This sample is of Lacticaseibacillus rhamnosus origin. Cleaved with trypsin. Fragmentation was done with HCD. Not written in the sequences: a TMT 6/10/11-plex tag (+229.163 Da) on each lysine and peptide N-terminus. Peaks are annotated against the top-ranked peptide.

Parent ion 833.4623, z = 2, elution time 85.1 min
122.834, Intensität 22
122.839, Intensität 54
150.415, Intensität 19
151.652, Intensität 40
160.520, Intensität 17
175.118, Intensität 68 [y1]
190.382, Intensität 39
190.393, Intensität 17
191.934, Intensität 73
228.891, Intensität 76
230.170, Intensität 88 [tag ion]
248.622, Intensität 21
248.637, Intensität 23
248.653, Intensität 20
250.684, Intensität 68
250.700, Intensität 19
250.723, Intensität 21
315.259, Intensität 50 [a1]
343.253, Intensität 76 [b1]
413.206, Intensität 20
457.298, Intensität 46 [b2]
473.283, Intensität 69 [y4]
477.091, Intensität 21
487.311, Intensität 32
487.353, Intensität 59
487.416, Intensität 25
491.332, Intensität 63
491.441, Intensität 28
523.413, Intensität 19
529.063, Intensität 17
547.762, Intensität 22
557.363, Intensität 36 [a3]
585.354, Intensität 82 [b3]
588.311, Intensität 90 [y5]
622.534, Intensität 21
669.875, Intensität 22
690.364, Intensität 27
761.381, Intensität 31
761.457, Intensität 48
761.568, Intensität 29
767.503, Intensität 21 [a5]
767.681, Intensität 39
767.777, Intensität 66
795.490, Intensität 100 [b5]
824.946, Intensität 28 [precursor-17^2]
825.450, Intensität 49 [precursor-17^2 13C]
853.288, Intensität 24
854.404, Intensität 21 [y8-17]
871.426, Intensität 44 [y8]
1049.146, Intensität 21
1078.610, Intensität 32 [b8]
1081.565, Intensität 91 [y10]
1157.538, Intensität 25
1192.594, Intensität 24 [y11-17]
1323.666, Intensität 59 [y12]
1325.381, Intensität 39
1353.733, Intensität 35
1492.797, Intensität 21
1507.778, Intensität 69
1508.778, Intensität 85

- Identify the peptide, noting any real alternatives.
  INQPLPADDNALR
Posterior probability: 99%

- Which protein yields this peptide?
  Adenosine deaminase (add, A0AAP8J0Z3), residues 34 to 46.

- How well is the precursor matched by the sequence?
  Compared with the calculated m/z (833.4597), the error amounts to +3.1 ppm.